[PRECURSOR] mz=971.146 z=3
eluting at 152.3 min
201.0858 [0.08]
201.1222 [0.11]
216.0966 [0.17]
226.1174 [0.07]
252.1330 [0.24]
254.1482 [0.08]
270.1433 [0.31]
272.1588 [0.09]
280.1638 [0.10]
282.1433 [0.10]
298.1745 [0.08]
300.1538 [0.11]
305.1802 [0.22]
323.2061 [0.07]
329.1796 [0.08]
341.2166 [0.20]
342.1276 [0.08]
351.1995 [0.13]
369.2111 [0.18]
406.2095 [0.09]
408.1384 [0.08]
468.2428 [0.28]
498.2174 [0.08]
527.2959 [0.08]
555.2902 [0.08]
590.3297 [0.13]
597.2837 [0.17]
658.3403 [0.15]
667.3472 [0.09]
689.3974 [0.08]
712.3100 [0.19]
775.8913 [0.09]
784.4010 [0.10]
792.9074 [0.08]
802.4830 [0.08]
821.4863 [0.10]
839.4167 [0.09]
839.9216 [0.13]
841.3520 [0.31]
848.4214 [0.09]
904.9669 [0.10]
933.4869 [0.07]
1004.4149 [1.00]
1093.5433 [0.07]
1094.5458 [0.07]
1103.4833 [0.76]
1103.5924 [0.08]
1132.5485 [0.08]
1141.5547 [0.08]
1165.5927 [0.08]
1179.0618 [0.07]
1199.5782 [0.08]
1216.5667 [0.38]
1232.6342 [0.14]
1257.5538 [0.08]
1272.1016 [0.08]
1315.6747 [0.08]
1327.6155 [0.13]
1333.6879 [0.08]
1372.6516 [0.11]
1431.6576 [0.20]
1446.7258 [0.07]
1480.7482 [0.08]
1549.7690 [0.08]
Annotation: y3 +GTK = 305.1802 | y4 +Y = 468.2428 | y5 +E = 597.2837 | y6 +D = 712.3100 | y7 +E = 841.3520 | y8 +Y = 1004.4149 | y9 +V = 1103.4833 | y10 +L = 1216.5667 | y12 +SQ = 1431.6576 | y21++ = 1179.0618 | y22++ +W = 1272.1016 | b3 +APT = 270.1433 | b4 +V = 369.2111 | b5 +W = 555.2902 | b9 = 933.4869 | b11 +GL = 1103.5924 | b12 +E = 1232.6342 | b13 +T = 1333.6879 | b13++ = 667.3472 | b14 +F = 1480.7482 | b15++ +S = 784.4010 | b16++ +Q = 848.4214 | b17++ +L = 904.9669 | y20-H2O++ = 1141.5547 | b3-H2O = 252.1330 | b4-H2O = 351.1995 | b13-H2O = 1315.6747 | b13-H2O++ = 658.3403 | b15-H2O = 1549.7690 | b16-H2O++ = 839.4167 | a4 = 341.2166 | a5 = 527.2959 | int. TV = 201.1222 | int. SQ = 216.0966 | int. PTV-H2O = 280.1638 | int. GLE-H2O = 282.1433 | int. PTV = 298.1745 | int. GLE = 300.1538 | int. SQL = 329.1796 | int. YED = 408.1384 | b16-H2O++ isotope = 839.9216
Rank 1: APTVWGALHGLETFSQLVYEDEYGTK (high)
Theoretical neutral mass: 2910.4076 Da
Taxon: Sparus aurata
Measured neutral mass: 2910.416 Da
Order not shown by the fragments: A1-T3, G6-H9, G10-L11, G24-K26

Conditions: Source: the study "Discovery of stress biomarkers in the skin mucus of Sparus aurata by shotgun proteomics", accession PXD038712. organism=Sparus aurata. Sample conditions: material: skin mucus; treatment: hypoxia. The proteins were cleaved with trypsin. These spectra were measured on Q Exactive.